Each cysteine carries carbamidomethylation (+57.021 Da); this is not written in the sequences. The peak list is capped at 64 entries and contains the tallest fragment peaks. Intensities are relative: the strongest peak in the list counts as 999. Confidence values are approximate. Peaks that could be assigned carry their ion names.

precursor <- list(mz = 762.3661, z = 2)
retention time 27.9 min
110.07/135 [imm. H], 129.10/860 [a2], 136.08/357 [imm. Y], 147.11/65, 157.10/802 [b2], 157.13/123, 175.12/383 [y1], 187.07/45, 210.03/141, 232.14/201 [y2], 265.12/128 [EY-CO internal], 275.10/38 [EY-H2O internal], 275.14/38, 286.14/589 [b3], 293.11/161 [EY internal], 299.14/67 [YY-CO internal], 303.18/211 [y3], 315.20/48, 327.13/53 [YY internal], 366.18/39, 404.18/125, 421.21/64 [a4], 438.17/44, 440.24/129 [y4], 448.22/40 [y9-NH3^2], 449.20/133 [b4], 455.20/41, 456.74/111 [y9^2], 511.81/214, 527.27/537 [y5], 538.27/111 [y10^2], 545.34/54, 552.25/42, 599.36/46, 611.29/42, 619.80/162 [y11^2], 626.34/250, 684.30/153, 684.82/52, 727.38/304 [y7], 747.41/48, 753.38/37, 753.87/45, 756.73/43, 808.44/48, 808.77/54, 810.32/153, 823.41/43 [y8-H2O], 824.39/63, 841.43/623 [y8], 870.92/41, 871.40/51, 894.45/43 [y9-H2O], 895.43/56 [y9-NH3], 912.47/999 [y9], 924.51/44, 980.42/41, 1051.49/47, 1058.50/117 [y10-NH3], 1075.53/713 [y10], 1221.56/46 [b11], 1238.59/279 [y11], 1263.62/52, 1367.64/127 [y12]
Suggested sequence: GVEYYANTVSHAGR, probability 0.99
PTMs: none
Error: +0.8 ppm
Intensity explained: 79%
Bonds covered: 11 of 13
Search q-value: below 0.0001
Protein's organism: Frankia alni

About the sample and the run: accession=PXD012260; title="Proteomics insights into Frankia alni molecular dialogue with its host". organism=Frankia alni ACN14a. Proteolysis was carried out with trypsin. Instrument = Q Exactive.